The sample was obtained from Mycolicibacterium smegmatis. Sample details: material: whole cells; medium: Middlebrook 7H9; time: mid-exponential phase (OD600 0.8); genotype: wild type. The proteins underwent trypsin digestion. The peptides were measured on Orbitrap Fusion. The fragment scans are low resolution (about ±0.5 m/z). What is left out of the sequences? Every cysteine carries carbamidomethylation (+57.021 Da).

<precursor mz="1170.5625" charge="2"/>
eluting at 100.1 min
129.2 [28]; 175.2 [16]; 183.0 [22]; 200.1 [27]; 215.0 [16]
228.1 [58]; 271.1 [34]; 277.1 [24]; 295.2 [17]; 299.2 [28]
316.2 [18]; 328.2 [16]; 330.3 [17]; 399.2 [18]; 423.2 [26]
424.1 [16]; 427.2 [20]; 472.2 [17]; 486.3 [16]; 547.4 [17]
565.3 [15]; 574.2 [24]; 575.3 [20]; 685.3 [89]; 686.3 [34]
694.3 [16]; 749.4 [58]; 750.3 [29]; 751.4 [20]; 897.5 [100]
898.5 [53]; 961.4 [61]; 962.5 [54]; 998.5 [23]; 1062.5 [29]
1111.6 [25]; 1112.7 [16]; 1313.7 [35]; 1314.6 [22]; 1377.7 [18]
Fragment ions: 175.2 = y1 +R | 423.2 = y3 +TM[+15.9949] | 749.4 = y7 | 961.4 = y9 +PD | 1062.5 = y10 +T | 1377.7 = y13 +SDL | 228.1 = b3 +GVA | 299.2 = b4 +A | 427.2 = b5 +Q | 574.2 = b6 +F | 129.2 = a2 | 200.1 = a3 | 271.1 = a4 | 399.2 = a5 | 750.3 = y7 iso1
Ranking: {"GVAAQFFEISDLTPDGPTATM[+15.9949]R": "90%"}
Share of listed intensity explained: 40%; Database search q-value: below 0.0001; Protein's organism: Mycolicibacterium smegmatis; Neutral mass: 2339.110 Da; Residues the ladder does not order: G1-A3, F7-I9, S10-L12, P14-D15, G16-A19, T20-M21